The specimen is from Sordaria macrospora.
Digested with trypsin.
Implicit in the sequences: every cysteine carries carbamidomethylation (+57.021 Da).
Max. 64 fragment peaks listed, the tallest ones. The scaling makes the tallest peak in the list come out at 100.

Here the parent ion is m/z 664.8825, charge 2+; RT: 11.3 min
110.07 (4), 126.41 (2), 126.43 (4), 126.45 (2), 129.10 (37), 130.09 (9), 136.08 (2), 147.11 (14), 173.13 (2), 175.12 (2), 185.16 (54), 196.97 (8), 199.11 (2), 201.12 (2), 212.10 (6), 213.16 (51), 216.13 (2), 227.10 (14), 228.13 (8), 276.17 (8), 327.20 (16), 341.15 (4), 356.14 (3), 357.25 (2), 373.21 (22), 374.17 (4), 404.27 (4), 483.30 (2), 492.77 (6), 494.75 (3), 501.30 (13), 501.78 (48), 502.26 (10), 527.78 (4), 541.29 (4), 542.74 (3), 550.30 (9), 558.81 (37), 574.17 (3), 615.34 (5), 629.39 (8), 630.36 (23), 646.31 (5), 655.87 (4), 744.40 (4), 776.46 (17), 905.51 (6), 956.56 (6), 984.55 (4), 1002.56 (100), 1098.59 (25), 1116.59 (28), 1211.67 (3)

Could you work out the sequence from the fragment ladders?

A precursor at m/z 664.8825 with charge 2+ means a neutral mass of 1327.750 Da.

For the y series, read from the C-terminus and start from water plus a proton (19.018):
y1 147.11: +128.09 = K
y3 373.21: +226.10 = possibly E + P (order not shown)
y4 501.30: +128.09 = K
y5 629.39: +128.09 = K
y6 776.46: +147.07 = F
y7 905.51: +129.05 = E
y8 1002.56: +97.05 = P
y9 1116.59: +114.03 = N
End of the y ladder to MH+: 212.17 = possibly L/I + V (order not shown)

b ladder from the N-terminus, baseline proton = 1.007:
b2 213.16: +212.15 = possibly L/I + V (order not shown)
b3 327.20: +114.04 = N
b ion 956.56: +629.36 = an open gap
Gap from the last b ion to MH+ - H2O: 354.19 = an open gap

So far the sequence reads <212.15>NPEFKK<226.10>K, with masses in place of the unread parts.

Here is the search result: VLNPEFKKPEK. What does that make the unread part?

The gap of 212.15 is VL, calculated 212.152.
The gap of 226.10 is PE, calculated 226.095.
The peptide's calculated mass is 1327.750 Da.

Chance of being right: 99%
Fragment matches: y1-H2O at 129.10, y1-NH3 at 130.09, y1 at 147.11, a2 at 185.16, PE-CO internal at 199.11, NP internal at 212.10, b2 at 213.16, PE internal at 227.10, LN internal at 228.13, FK internal at 276.17, b3 at 327.20, NPE internal at 341.15, y3 at 373.21, FKK internal at 404.27, y4-H2O at 483.30, y8-H2O^2+ at 492.77, y4 at 501.30, y8^2+ at 501.78, PEFK internal at 502.26, y9-NH3^2+ at 550.30, y9^2+ at 558.81, y10^2+ at 615.34, y5 at 629.39, PEFKK internal at 630.36, precursor-H2O^2+ at 655.87, y6 at 776.46, y7 at 905.51, b8 at 956.56, y8-H2O at 984.55, y8 at 1002.56, y9-H2O at 1098.59, y9 at 1116.59, y10-H2O at 1211.67